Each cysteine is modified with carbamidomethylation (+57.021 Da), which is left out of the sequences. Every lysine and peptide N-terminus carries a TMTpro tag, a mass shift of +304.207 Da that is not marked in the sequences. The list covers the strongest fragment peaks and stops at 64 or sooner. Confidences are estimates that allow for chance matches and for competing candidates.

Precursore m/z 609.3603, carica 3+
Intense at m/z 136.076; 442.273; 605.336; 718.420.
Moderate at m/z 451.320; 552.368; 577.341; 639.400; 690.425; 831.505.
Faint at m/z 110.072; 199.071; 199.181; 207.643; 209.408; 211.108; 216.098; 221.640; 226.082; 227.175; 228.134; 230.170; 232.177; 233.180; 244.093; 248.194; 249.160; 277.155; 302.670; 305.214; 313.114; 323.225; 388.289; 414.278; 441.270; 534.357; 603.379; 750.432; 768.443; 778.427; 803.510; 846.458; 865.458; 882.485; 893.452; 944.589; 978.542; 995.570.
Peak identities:
imm H 110.072
imm Y 136.076
internal LI-CO 199.181
internal NE-CO 216.098
b1++ 221.640
internal NE-H2O 226.082
internal LI 227.175
internal IN 228.134
internal NE 244.093
internal YL-CO 249.160
internal YL 277.155
tag ion 305.214
a1+ 414.278
b1+ 442.273
y1+ 451.320
y2-H2O+ 534.357
y2+ 552.368
a2+ 577.341
b2+ 605.336
y3+ 639.400
a3+ 690.425
b3+ 718.420
y4-H2O+ 750.432
y4+ 768.443
a4+ 803.510
b4+ 831.505
y5-NH3+ 865.458
y5+ 882.485
b5+ 944.589
y6-NH3+ 978.542
y6+ 995.570
Putative peptide: HYLIINESTK
Confidence: 99%
Modifications: only the fixed ones
Calculated monoisotopic mass: 1825.0595 Da
Backbone bonds with an ion: 9 of 9
Organism: Python bivittatus
Order taken from the database: none

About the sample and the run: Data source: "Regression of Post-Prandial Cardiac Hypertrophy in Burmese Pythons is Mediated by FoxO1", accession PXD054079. Sample origin: Python bivittatus. Sample details: material: heart ventricle tissue; mixed: pooled feeding timepoints (TMT multiplex). Enzyme used for proteolysis: trypsin. The instrument used was Q Exactive HF-X. Peaks come from MaxQuant's processed lists, in which most multiply charged fragments are given as 1+.